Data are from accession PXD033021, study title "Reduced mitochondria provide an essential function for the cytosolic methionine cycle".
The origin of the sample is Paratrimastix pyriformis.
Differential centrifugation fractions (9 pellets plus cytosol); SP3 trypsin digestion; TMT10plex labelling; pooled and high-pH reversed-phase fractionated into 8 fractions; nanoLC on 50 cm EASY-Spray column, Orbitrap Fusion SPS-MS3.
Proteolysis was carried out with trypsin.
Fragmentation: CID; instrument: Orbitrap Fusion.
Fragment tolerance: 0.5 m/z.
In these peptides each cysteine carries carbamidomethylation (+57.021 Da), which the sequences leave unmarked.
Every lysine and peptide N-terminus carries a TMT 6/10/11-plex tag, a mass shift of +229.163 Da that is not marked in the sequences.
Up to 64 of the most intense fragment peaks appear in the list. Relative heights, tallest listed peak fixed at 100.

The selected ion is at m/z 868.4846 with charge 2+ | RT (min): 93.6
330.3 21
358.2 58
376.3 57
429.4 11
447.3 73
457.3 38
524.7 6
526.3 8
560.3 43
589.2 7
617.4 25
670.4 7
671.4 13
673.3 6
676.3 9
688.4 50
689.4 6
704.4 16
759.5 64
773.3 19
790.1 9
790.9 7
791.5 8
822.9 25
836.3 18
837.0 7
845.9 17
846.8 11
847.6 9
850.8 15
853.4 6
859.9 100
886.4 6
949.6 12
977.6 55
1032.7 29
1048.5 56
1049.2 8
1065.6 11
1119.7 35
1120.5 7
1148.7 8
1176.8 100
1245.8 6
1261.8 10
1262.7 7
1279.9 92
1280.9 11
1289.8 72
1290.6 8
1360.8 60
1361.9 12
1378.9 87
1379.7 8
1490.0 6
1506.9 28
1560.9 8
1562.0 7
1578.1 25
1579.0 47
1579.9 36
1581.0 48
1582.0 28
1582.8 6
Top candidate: QVCSCLAQIAK
Probability: 0.99
Could also be: none
Formula: C68[13C]8H132N18[15N]2O21S2 | Theoretical neutral mass: 1734.9526 Da | Error: +1.2 ppm | Matched intensity: 73% | Bonds covered: 9 of 10 | Protein match: Sperm-associated antigen 6 (PAPYR_1428, A0ABQ8USW8) | Protein's organism: Paratrimastix pyriformis | Neutral mass: 1734.955 Da | Residues the ladder does not order: C5-L6
Peaks accounted for:
* 376.3 = y1
* 447.3 = y2
* 688.4 = y4
* 759.5 = y5
* 1032.7 = y7
* 1119.7 = y8
* 1279.9 = y9
* 1378.9 = y10
* 358.2 = b1
* 457.3 = b2
* 617.4 = b3
* 704.4 = b4
* 977.6 = b6
* 1048.5 = b7
* 1176.8 = b8
* 1289.8 = b9
* 1360.8 = b10
* 670.4 = y4-H2O
* 671.4 = y4-NH3
* 330.3 = a1
* 589.2 = a3
* 676.3 = a4
* 949.6 = a6
* 1148.7 = a8
* 429.4 = a2 or y2-H2O
* 560.3 = y3 or y8++
* 1261.8 = y9-H2O or a9
* 859.9 = parent-H2O++
* 689.4 = y4 isotope
* 1280.9 = y9 isotope
* 1290.6 = b9 isotope
* 1361.9 = b10 isotope
* 1379.7 = y10 isotope